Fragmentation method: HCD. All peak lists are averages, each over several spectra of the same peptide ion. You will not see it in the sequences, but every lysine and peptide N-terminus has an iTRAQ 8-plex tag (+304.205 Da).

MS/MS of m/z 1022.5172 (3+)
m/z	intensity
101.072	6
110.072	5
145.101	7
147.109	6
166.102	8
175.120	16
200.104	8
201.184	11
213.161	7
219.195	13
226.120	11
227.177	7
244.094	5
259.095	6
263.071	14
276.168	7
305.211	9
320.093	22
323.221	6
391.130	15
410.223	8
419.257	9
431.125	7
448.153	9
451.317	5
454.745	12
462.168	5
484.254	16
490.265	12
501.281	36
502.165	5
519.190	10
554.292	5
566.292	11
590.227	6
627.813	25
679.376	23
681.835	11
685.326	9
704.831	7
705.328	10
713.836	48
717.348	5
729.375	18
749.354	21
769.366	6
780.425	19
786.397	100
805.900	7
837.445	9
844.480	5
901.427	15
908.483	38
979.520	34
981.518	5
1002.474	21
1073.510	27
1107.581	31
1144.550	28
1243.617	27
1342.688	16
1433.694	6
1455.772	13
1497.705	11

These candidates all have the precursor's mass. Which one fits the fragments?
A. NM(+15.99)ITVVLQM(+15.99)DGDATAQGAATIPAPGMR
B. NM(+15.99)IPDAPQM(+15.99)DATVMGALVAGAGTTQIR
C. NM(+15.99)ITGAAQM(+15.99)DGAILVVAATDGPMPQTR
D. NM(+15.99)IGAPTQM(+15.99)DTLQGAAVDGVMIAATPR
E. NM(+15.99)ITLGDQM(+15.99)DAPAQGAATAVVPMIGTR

Result: C, NM(+15.99)ITGAAQM(+15.99)DGAILVVAATDGPMPQTR. The matched b and y ions number 5 for A, 4 for B, 21 for C, 4 for D and 6 for E.

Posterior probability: 0.99
Fragment ions: Imm-Q (101.072) | y1 (175.120) | int AQ (200.104) | int LV (213.161) | int PQ (226.120) | int IL (227.177) | int DGA (244.094) | int M(+15.99)D (263.071) | y2 (276.168) | intact tag (305.211) | int M(+15.99)DG (320.093) | int QM(+15.99)D (391.130) | b1 (419.257) | int QM(+15.99)DG (448.153) | int AQM(+15.99)D (462.168) | y4-NH3 (484.254) | y4 (501.281) | b2 (566.292) | b3 (679.376) | y6 (729.375) | y7-NH3 (769.366) | b4 (780.425) | y7 (786.397) | b5 (837.445) | b6-CH4SO (844.480) | y8 (901.427) | b6 (908.483) | b7 (979.520) | y9 (1002.474) | y10 (1073.510) | b8 (1107.581) | y11 (1144.550) | y12 (1243.617) | y13 (1342.688) | b12-CH4SO (1433.694) | y14 (1455.772) | b12 (1497.705)